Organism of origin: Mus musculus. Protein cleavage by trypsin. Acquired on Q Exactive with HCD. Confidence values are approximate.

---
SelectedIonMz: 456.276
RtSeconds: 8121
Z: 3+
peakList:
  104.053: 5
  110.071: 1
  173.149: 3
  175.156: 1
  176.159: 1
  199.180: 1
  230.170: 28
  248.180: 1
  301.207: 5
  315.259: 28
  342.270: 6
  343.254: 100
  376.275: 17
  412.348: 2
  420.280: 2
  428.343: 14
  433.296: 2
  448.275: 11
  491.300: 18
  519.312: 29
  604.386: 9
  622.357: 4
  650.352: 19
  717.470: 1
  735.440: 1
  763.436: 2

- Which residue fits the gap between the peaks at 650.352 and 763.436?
  It works out to 113.084, which fits leucine or isoleucine (L/I) (residue mass 113.084).

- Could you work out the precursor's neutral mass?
  Neutral mass = 3 × (m/z − 1.00728) = 1365.806 Da.

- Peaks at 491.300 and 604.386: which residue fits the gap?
  Observed 113.086, residue mass 113.084, matched to leucine or isoleucine (L/I).

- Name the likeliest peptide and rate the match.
  [+229.1629]-AFAMIIDK[+229.1629] (confidence 0.99)

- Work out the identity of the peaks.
  104.053 [imm(M)]; 230.170 [whole tag]; 301.207 [b1+]; 376.275 [y1+]; 420.280 [a2+]; 448.275 [b2+]; 491.300 [y2+]; 519.312 [b3+]; 604.386 [y3+]; 622.357 [a4+]; 650.352 [b4+]; 717.470 [y4+]; 735.440 [a5+]; 763.436 [b5+]

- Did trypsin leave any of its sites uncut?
  No, none.

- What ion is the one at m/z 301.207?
  m/z 301.207 is due to b1+, that is, the first residue (A), charge 1+.